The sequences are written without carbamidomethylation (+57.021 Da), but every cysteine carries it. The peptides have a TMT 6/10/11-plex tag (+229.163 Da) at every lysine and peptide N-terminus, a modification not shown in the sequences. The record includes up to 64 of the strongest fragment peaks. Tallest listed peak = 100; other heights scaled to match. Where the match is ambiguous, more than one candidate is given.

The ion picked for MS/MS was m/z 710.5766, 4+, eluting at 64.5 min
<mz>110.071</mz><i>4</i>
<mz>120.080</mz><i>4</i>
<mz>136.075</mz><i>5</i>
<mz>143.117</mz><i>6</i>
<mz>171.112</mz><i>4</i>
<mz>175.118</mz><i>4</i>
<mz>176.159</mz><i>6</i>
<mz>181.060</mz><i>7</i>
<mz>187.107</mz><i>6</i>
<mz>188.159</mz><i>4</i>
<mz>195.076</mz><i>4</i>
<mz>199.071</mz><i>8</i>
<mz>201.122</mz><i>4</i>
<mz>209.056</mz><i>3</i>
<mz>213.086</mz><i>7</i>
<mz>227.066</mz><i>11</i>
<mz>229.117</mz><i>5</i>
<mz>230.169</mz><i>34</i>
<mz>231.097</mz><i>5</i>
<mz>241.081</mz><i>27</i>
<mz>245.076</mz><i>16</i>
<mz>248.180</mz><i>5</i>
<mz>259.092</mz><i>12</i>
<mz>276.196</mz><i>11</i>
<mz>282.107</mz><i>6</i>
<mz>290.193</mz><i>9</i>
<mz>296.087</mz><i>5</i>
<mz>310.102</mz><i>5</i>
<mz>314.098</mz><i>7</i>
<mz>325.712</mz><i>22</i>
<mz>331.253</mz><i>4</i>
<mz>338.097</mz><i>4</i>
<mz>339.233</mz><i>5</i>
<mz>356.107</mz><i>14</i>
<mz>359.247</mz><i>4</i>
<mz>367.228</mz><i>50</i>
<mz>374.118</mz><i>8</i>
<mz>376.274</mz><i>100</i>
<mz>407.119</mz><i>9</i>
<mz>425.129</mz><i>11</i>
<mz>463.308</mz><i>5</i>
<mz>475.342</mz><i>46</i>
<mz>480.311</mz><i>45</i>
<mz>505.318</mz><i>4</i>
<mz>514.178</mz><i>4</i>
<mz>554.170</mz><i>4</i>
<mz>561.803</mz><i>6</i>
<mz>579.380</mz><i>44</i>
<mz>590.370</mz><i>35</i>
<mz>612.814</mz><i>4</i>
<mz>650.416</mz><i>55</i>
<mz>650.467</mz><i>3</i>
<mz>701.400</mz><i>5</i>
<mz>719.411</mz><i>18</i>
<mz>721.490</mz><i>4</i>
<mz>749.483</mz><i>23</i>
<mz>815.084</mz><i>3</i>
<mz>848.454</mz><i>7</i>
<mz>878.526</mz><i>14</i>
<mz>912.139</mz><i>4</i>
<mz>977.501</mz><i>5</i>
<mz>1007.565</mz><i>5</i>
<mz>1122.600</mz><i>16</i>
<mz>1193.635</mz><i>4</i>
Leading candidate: HLVAVEEDAES(ph)EDEEEEDVK (confidence 0.99)
Modifications: phosphorylation on S11
Formula: C110[13C]8H186N25[15N]2O51P
Calculated mass: 2838.2738 Da
Precursor mass error: +1.2 ppm
Share of listed intensity explained: 81%
Bond coverage: 15 of 19
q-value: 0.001
Neutral mass: 2838.277 Da
Specificity: one end was not made by the enzyme
Order not shown by the fragments: E10-E14
Peak identities: Imm-H (110.07), int. VA-CO (143.12), int. VA (171.11), int. VE-CO (201.12), int. ED-H2O (227.07), int. VE (229.12), whole tag (230.17), int. EE-CO (231.10), int. EE-H2O (241.08), int. ED (245.08), int. EE (259.09), b3 2+ (290.19), b4 2+ (325.71), a1 (339.23), int. EED-H2O (356.11), y1-NH3 (359.25), b1 (367.23), int. EED (374.12), y1 (376.27), y2 (475.34), b2 (480.31), b8 2+ (561.80), b3 (579.38), y3 (590.37), b4 (650.42), y4-H2O (701.40), y4 (719.41), a5 (721.49), b5 (749.48), y5 (848.45), b6 (878.53), y6 (977.50), b7 (1007.57), b8 (1122.60), b9 (1193.64)

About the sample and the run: Sample source (organism): Homo sapiens. Recorded for this sample: strain: KKU-100; material: biliary tract cancer cells; extract: IMAC phosphopeptide enrichment. Cleaved with trypsin. The data come from Q Exactive.